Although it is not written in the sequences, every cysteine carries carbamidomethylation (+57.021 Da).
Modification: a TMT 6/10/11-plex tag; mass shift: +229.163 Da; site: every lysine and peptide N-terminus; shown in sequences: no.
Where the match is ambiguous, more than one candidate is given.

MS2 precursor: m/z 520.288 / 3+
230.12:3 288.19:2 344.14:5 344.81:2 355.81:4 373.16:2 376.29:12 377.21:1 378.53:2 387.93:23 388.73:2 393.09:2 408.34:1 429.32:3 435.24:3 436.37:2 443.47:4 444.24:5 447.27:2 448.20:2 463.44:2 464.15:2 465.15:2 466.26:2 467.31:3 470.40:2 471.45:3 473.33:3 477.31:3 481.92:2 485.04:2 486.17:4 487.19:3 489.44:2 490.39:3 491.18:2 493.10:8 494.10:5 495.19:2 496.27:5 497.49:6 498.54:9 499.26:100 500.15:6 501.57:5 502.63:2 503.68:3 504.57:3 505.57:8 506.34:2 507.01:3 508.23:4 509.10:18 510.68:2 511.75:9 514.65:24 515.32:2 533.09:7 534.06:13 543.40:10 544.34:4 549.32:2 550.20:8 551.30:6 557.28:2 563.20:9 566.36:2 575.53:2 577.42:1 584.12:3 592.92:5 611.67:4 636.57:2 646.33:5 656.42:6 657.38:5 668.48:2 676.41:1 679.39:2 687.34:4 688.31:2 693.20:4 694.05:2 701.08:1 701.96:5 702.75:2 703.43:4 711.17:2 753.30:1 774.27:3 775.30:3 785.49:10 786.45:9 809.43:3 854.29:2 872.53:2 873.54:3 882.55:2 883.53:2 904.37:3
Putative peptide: LTVLESHDM(ox)LR 0.99
Calculated monoisotopic mass: 1557.8388 Da | Explained intensity: 27% | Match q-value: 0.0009 | Protein's organism: Homo sapiens | Neutral mass: 1557.842 Da
What each peak is:
| m/z | ion |
|---|---|
| 387.93 | y6²⁺ |
| 435.24 | y3 |
| 444.24 | b2 |
| 505.57 | b7²⁺ |
| 509.10 | y8²⁺ |
| 514.65 | prec-H2O³⁺ |
| 543.40 | b3 |
| 544.34 | b3 isotope |
| 550.20 | y4 |
| 563.20 | b8²⁺ |
| 656.42 | b4 |
| 687.34 | y5 |
| 688.31 | y5 isotope |
| 774.27 | y6 |
| 785.49 | b5 |

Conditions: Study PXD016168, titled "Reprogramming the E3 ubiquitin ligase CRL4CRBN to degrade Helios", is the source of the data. Source species: Homo sapiens. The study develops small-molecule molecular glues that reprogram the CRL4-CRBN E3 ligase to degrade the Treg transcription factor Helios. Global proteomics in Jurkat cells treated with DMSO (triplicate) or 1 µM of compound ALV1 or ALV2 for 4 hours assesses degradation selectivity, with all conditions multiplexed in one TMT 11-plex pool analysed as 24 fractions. Recorded for this sample: run type: fraction series; strain: Jurkat; material: cells; health: T-cell acute lymphoblastic leukemia cell line; time: 4 hours; tmt channels: vehicle (DMSO) x3, ALV1 1 µM, ALV2 1 µM; fraction: 5. Digestion enzyme: trypsin. The spectra come from Orbitrap Fusion Lumos, and fragmentation was by CID. MS2 resolution: low (0.5 m/z tolerance).